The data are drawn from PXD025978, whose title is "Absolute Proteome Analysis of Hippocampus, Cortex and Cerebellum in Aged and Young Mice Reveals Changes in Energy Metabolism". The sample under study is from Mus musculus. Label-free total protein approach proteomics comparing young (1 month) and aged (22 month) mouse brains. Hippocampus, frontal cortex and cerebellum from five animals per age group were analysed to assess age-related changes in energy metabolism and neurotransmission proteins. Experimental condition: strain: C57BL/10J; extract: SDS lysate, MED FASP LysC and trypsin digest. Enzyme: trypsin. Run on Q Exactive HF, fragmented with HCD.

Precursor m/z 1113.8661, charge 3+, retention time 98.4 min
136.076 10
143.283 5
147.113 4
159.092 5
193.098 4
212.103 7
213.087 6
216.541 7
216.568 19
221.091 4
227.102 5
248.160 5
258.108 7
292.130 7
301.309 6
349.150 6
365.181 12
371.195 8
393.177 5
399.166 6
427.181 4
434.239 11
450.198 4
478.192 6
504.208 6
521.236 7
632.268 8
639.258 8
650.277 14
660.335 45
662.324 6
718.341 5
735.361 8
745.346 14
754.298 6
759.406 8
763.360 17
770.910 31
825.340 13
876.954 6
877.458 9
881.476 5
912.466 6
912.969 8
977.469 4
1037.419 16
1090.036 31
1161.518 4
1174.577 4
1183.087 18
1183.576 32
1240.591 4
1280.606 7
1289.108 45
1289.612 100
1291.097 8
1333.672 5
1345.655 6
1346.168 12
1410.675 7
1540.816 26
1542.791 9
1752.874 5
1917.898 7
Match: ATGYQELPDWPEEAPDPSVRNVEVPEWTK
Match probability: 99%
Modifications: none
Elemental formula: C150H219N37O50
Calculated monoisotopic mass: 3338.5732 Da
Error: +1.0 ppm
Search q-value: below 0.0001
Protein match: AP-3 complex subunit beta-2 (Ap3b2, Q9JME5)
Stretches of unproven order: A1-Y4, P11-E13, P15-D16, P17-E23, P25-E26
Peak identities: y22++ M+1 (1289.612), y5+ (660.335), y22++ (1289.108), y13++ (770.910), y19++ (1090.036), y13+ (1540.816), y20++ (1183.087), b7+ (763.360), b7-H2O+ (745.346), b6+ (650.277), y23++ M+1 (1346.168), a4+ (365.181), y3+ (434.239), imm Y (136.076), y15++ M+1 (877.458), y16++ M+1 (912.969), y6+ (759.406), b6-H2O+ (632.268), b23++ (1291.097), a7+ (735.361), y6-H2O++ (371.195), PEEAPD internal (639.258), QE internal (258.108), b3-H2O+ (212.103), y22-NH3++ (1280.606), YQ internal (292.130), b5+ (521.236), b5-NH3+ (504.208), PDWPEE internal (754.298), y15++ (876.954), GYQE internal (478.192), PDW internal (399.166), y16++ (912.466), GYQ internal (349.150), PD internal (213.087), y23++ (1345.655), imm W (159.092), y2+ (248.160), y15+ (1752.874), PE internal (227.102), b4+ (393.177), TGYQ internal (450.198), GY internal (221.091), b10+ (1161.518), y1+ (147.113), y21++ (1240.591), GY-CO internal (193.098), PEEA internal (427.181)